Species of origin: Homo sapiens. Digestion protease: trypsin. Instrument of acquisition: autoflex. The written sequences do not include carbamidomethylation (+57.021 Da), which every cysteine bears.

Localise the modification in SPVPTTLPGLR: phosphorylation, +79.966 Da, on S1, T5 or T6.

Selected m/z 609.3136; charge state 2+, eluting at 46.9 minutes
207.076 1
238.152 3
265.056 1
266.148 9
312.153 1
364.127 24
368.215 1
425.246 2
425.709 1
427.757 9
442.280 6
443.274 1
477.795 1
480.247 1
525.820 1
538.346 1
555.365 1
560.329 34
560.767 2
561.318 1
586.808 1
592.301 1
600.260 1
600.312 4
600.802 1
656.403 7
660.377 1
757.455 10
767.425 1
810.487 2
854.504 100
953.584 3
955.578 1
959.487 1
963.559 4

Site = S1; peptide = S[Phospho]PVPTTLPGLR. Ion(s) b3+ at 364.127, y7+ at 757.455 and y8+ at 854.504: match for S1, no match for T5. The signal assigned to b3+ at 364.127, y7+ at 757.455 and y8+ at 854.504 is compatible with S1 and not with T6.

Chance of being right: 0.99
Matched peaks: y8+ at 854.504, prec-H3PO4++ at 560.329, b3+ at 364.127, y7+ at 757.455, y8++ at 427.757, b3-H3PO4+ at 266.148, y6+ at 656.403, y4+ at 442.280, prec-H2O++ at 600.312, y9+ at 953.584, y4-NH3+ at 425.246, y5+ at 555.365, prec-NH3++ at 600.802, y10++ at 525.820, b2+ at 265.056